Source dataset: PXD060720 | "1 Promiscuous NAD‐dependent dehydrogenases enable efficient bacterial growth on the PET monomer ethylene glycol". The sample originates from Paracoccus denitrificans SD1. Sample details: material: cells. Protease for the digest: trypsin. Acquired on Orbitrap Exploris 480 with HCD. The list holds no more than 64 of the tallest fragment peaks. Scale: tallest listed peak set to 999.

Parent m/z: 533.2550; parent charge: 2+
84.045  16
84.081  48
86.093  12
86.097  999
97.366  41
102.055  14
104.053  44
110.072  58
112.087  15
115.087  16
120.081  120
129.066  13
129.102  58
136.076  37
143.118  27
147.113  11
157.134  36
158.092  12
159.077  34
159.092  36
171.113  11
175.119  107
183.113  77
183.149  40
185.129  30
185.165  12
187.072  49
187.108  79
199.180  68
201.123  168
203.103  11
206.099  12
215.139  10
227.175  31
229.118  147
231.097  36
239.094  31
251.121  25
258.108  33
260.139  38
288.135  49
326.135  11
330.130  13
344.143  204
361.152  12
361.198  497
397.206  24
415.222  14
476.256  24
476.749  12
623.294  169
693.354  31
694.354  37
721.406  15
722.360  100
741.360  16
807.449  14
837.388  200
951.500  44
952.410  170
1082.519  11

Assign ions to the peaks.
{"175.119": "y1 +R", "361.198": "y2 +W", "623.294": "y4 +FD", "722.360": "y5 +V", "837.388": "y6 +D", "952.410": "y7 +D", "229.118": "b2 +LD", "344.143": "b3 +D", "158.092": "y1-NH3", "326.135": "b3-H2O", "201.123": "a2", "330.130": "internal-DDV", "86.097": "immonium L/I", "112.087": "immonium R-NH3", "120.081": "immonium F", "159.092": "immonium W"}

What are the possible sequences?
LDDVFDWR (0.99)

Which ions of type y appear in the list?
y1, y2, y4, y5, y6 and y7.

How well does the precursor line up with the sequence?
Theoretical m/z = 533.2536, thus error = +2.6 ppm.